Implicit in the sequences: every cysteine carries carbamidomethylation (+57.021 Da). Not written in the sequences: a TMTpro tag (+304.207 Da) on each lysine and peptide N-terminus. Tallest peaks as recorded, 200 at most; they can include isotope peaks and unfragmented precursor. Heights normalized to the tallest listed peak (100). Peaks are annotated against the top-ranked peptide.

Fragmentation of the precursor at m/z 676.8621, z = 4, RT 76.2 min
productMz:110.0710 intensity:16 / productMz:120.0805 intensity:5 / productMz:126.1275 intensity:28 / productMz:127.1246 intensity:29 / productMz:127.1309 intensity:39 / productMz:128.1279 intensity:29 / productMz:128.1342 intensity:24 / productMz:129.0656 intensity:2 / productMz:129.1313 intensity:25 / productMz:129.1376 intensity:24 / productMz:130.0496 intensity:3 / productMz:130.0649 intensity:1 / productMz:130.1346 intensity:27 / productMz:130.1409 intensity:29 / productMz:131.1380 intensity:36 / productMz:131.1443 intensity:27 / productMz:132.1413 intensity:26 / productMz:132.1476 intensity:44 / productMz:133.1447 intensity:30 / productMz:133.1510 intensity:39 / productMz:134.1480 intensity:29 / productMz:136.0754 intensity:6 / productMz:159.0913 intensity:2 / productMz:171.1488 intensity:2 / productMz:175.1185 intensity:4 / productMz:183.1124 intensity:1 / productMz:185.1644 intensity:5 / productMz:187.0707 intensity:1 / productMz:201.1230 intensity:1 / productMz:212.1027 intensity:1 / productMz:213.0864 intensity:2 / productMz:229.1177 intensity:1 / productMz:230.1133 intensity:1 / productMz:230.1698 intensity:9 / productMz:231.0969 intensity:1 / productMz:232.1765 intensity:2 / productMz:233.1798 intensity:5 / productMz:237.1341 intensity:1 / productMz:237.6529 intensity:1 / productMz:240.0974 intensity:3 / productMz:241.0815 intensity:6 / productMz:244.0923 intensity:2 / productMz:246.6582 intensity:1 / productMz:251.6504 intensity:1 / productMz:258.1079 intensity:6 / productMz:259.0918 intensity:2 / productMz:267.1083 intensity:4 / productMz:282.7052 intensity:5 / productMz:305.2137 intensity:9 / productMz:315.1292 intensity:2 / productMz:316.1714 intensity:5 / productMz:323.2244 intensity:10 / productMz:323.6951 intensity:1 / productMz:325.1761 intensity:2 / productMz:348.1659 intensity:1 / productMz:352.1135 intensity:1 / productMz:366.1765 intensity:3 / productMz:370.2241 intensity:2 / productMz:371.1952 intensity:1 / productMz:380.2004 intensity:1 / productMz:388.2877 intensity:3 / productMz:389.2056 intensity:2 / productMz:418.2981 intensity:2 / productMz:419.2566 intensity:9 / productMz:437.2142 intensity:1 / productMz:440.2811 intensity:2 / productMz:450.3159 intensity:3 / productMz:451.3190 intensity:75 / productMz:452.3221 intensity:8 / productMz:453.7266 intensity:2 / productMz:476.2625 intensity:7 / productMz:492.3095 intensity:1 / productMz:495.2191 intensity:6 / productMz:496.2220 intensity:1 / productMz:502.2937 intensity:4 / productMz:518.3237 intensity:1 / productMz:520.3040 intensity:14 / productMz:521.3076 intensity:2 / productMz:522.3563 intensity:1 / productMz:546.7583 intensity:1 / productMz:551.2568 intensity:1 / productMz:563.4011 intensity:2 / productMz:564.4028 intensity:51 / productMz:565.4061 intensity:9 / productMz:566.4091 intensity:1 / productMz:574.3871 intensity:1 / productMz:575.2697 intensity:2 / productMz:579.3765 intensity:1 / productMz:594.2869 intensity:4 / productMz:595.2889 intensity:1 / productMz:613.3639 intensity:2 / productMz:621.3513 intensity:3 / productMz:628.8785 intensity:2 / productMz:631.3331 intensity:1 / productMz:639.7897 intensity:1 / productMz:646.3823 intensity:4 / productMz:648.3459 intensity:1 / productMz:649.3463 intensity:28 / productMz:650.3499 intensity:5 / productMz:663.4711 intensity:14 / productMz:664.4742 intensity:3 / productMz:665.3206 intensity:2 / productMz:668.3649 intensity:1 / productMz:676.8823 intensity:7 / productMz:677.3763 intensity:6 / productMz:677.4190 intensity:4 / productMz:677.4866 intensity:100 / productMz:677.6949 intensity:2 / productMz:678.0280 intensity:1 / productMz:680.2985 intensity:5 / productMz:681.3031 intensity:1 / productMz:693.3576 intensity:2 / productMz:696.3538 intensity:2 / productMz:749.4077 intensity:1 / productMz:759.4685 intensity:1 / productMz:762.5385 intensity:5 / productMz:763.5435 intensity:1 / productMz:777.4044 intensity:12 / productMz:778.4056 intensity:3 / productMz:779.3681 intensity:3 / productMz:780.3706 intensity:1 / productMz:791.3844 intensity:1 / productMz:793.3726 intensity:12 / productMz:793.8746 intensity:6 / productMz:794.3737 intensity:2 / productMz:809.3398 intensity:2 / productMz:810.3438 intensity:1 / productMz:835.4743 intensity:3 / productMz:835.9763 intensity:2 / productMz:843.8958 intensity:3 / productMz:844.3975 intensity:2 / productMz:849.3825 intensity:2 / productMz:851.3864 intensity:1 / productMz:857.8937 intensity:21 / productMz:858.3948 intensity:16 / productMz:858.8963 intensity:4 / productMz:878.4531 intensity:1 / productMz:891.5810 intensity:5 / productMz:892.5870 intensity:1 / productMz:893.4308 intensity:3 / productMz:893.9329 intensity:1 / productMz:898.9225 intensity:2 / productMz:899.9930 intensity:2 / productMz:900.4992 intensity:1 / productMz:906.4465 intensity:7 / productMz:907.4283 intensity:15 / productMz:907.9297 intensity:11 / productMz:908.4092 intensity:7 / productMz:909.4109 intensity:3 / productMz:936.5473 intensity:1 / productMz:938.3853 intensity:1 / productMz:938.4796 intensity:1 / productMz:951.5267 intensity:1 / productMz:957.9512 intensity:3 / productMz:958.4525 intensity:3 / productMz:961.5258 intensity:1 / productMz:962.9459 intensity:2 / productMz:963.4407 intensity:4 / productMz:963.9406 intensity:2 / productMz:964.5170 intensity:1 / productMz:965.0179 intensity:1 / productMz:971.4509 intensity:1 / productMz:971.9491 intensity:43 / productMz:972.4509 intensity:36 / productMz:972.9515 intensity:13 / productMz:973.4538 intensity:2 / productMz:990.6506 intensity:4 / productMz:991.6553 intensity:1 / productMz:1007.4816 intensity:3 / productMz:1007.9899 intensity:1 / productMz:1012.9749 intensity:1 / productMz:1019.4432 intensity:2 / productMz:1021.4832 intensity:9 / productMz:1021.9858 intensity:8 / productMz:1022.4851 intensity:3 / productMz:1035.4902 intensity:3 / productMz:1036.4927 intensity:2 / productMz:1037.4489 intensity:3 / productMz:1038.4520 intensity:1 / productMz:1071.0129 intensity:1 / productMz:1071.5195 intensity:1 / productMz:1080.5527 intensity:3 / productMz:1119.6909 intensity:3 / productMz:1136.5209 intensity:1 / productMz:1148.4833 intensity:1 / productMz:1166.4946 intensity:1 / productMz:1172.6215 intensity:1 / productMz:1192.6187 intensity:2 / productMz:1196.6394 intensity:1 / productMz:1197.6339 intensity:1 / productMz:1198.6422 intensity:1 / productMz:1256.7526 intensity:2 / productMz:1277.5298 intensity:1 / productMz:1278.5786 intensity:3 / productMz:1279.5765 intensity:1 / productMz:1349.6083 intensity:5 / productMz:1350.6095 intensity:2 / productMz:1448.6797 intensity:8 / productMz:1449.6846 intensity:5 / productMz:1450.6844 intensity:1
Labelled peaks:
| m/z | ion |
|---|---|
| 110.0710 | imm H |
| 126.1275 | tag reporter |
| 127.1246 | tag reporter |
| 127.1309 | tag reporter |
| 128.1279 | tag reporter |
| 128.1342 | tag reporter |
| 129.1313 | tag reporter |
| 129.1376 | tag reporter |
| 130.1346 | tag reporter |
| 130.1409 | tag reporter |
| 131.1380 | tag reporter |
| 131.1443 | tag reporter |
| 132.1413 | tag reporter |
| 132.1476 | tag reporter |
| 133.1447 | tag reporter |
| 133.1510 | tag reporter |
| 134.1480 | tag reporter |
| 187.0707 | int. EG |
| 201.1230 | int. EV-CO |
| 213.0864 | int. TE-H2O |
| 229.1177 | int. EV |
| 230.1133 | int. EQ-CO |
| 231.0969 | int. TE |
| 237.1341 | int. VH |
| 240.0974 | int. EQ-H2O |
| 241.0815 | int. EE-H2O |
| 244.0923 | int. EGG |
| 258.1079 | int. EQ |
| 259.0918 | int. EE |
| 267.1083 | int. HE |
| 282.7052 | y2(2+) |
| 305.2137 | cleaved tag |
| 315.1292 | int. GGEA |
| 348.1659 | int. VHE-H2O |
| 366.1765 | int. VHE |
| 419.2566 | b1 |
| 437.2142 | int. EAVH |
| 451.3190 | y1 |
| 452.3221 | y1 iso1 |
| 492.3095 | a2 |
| 495.2191 | int. HEVE |
| 496.2220 | int. HEVE iso1 |
| 502.2937 | b2-H2O |
| 520.3040 | b2 |
| 521.3076 | b2 iso1 |
| 564.4028 | y2 |
| 565.4061 | y2 iso1 |
| 566.4091 | y2 iso2 |
| 621.3513 | a3 |
| 628.8785 | y8(2+) |
| 631.3331 | b3-H2O |
| 649.3463 | b3 |
| 650.3499 | b3 iso1 |
| 663.4711 | y3 |
| 664.4742 | y3 iso1 |
| 749.4077 | a4 |
| 762.5385 | y4 |
| 763.5435 | y4 iso1 |
| 777.4044 | b4 |
| 778.4056 | b4 iso1 |
| 793.3726 | b12(2+) |
| 793.8746 | b12(2+) iso1 |
| 794.3737 | b12(2+) iso2 |
| 835.4743 | y13(2+) |
| 835.9763 | y13(2+) iso1 |
| 849.3825 | b13-NH3(2+) |
| 857.8937 | b13(2+) |
| 858.3948 | b13(2+) iso1 |
| 858.8963 | b13(2+) iso2 |
| 878.4531 | a5 |
| 891.5810 | y5 |
| 892.5870 | y5 iso1 |
| 898.9225 | b14-NH3(2+) |
| 899.9930 | y14(2+) |
| 900.4992 | y14(2+) iso1 |
| 906.4465 | b5 |
| 907.4283 | b14(2+) |
| 907.9297 | b14(2+) iso1 |
| 962.9459 | b15-H2O(2+) |
| 963.4407 | b15-NH3(2+) |
| 963.9406 | b15-NH3(2+) iso1 |
| 964.5170 | y15(2+) |
| 965.0179 | y15(2+) iso1 |
| 971.9491 | b15(2+) |
| 972.4509 | b15(2+) iso1 |
| 972.9515 | b15(2+) iso2 |
| 973.4538 | b15(2+) iso3 |
| 990.6506 | y6 |
| 991.6553 | y6 iso1 |
| 1012.9749 | b16-NH3(2+) |
| 1021.4832 | b16(2+) |
| 1021.9858 | b16(2+) iso1 |
| 1022.4851 | b16(2+) iso2 |
| 1035.4902 | b6 |
| 1036.4927 | b6 iso1 |
| 1071.0129 | b17(2+) |
| 1071.5195 | b17(2+) iso1 |
| 1119.6909 | y7 |
| 1256.7526 | y8 |
| 1278.5786 | b9 |
| 1279.5765 | b9 iso1 |
| 1349.6083 | b10 |
| 1350.6095 | b10 iso1 |
| 1448.6797 | b11 |
| 1449.6846 | b11 iso1 |
| 1450.6844 | b11 iso2 |
Ranked matches:
#1 NTEQEEGGEAVHEVEVVIK [99%]
Mods: only the fixed ones
Chemical formula: C104[13C]14H192N26[15N]4O41
Mass error: -0.7 ppm
Bonds covered: 16 of 18
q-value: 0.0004
Taxon: Homo sapiens

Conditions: In terms of species, the sample is from Homo sapiens. Peptides were generated by digestion with trypsin. How were the spectra acquired? On Orbitrap Exploris 480, using HCD.